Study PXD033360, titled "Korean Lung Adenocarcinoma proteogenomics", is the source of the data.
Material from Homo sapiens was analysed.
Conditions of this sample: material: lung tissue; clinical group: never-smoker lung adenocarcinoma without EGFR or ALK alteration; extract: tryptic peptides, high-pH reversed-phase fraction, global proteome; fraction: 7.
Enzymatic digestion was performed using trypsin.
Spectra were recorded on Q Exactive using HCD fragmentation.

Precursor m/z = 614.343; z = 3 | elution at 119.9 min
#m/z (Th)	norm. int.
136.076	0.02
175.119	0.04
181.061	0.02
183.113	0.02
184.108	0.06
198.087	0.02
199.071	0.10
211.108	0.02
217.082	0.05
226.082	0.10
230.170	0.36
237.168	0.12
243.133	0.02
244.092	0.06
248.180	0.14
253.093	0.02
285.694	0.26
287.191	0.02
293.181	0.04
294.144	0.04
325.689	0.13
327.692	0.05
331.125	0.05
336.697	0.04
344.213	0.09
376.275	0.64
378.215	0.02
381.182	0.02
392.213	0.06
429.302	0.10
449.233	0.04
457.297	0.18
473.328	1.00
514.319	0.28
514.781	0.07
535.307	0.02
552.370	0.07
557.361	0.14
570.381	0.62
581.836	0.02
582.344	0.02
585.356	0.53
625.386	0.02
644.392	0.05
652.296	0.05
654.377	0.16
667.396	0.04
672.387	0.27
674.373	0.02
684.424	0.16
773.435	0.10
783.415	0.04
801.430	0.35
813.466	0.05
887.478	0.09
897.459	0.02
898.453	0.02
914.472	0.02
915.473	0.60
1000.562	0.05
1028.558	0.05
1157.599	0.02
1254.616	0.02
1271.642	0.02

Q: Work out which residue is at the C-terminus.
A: Lysine [K].

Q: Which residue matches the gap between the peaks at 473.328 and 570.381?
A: A difference of 97.053 is observed; it matches proline (P), residue mass 97.053.

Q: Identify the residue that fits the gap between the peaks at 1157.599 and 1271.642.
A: The spacing of 114.043 matches asparagine (N), whose residue mass is 114.043.

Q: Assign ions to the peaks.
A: int. SE-H2O at 199.071, int. SE at 217.082, int. EN-H2O at 226.082, tag ion at 230.170, y2^2 at 237.168, int. LE at 243.133, int. EN at 244.092, y3^2 at 285.694, b1 at 287.191, int. SEN at 331.125, b2 at 344.213, y1 at 376.275, a3 at 429.302, b3 at 457.297, y2 at 473.328, b4 at 514.319, y3-H2O at 552.370, a5 at 557.361, y3 at 570.381, b5 at 585.356, a6 at 644.392, b6-H2O at 654.377, y4-NH3 at 667.396, b6 at 672.387, y4 at 684.424, a7 at 773.435, b7-H2O at 783.415, b7 at 801.430, y5 at 813.466, a8 at 887.478, b8-H2O at 897.459, b8-NH3 at 898.453, b8 at 915.473, a9 at 1000.562, b9 at 1028.558, b10 at 1157.599, b11-NH3 at 1254.616, b11 at 1271.642

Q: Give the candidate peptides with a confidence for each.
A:
1. (+229.16)-GGIGASENLENPPK(+229.16), firm

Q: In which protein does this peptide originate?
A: Protein transport protein Sec16A (SEC16A, O15027), residues 783 to 796.